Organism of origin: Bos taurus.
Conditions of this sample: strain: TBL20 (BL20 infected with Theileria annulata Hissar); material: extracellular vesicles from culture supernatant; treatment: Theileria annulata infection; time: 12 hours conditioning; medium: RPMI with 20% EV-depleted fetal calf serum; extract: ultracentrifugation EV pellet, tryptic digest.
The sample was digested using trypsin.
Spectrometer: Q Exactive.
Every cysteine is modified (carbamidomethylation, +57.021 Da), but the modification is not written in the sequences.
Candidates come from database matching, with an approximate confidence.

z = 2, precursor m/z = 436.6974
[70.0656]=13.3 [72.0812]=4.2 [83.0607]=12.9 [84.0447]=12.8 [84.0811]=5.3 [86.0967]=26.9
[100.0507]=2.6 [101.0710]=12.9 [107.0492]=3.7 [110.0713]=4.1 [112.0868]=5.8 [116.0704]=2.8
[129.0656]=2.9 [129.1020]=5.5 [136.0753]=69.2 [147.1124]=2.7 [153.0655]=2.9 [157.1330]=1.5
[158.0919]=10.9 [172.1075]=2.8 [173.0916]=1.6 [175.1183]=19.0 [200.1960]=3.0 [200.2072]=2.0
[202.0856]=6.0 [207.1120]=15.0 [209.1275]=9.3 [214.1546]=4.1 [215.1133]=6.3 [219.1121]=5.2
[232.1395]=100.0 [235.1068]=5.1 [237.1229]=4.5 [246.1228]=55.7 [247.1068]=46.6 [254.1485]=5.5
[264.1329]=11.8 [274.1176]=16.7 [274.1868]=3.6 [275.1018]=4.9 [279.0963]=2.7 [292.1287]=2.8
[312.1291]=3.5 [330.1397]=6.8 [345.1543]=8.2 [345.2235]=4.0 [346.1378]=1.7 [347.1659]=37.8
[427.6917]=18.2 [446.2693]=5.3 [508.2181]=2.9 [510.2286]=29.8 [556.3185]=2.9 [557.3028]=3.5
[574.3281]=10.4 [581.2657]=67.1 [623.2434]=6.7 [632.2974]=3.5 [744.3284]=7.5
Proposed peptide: QYAYDGR 99%
Elemental formula: C38H53N11O13
Theoretical neutral mass: 871.3824 Da
Backbone bonds with an ion: 6 of 6
Observed mass: 871.380 Da
Order not fixed by the main ion series: none
Peak identities: 175.1183 = y1 | 232.1395 = y2 | 347.1659 = y3 | 510.2286 = y4 | 581.2657 = y5 | 744.3284 = y6 | 292.1287 = b2 | 158.0919 = y1-NH3 | 215.1133 = y2-NH3 | 330.1397 = y3-NH3 | 247.1068 = y4-NH3 2+ | 274.1176 = b2-H2O | 275.1018 = b2-NH3 | 345.1543 = b3-H2O | 346.1378 = b3-NH3 | 508.2181 = b4-H2O | 623.2434 = b5-H2O | 101.0710 = a1 | 264.1329 = a2 | 427.6917 = precursor-H2O 2+ | 207.1120 = int YA-CO | 235.1068 = int YA | 279.0963 = int YD | 84.0447 = Imm-Q-NH3 | 112.0868 = Imm-R-NH3 | 136.0753 = Imm-Y